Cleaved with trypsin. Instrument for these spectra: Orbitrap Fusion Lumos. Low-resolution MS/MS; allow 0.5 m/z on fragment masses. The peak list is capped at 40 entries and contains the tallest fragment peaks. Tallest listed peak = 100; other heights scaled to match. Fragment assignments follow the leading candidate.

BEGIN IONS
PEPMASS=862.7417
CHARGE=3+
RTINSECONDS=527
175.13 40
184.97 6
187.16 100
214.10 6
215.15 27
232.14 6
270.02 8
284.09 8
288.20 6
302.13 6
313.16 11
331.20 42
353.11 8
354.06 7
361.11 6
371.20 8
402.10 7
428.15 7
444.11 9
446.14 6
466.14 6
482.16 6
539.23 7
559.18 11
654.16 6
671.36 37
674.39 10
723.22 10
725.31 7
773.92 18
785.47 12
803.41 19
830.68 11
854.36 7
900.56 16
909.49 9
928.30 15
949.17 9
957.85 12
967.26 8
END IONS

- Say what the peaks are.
  a2 = 187.16 | y2 = 331.20 | y1 = 175.13 | y18+++ = 671.36 | b2 = 215.15 | y6 = 803.41 | y13++ = 773.92 | y16-H2O++ or y7-H2O = 900.56 | y6-H2O or y22-H2O+++ = 785.47 | y17++ = 957.85 | y2-H2O = 313.16 | y14++ = 830.68 | y12++ = 723.22 | y5 = 674.39 | y16++ or b10-H2O = 909.49 | y17-H2O++ = 949.17 | b3-H2O = 284.09 | b4-H2O = 371.20 | b3 = 302.13

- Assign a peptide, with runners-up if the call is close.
  TLSSGEPPGTLTSAMTHDEDLDRR
Posterior probability: 99%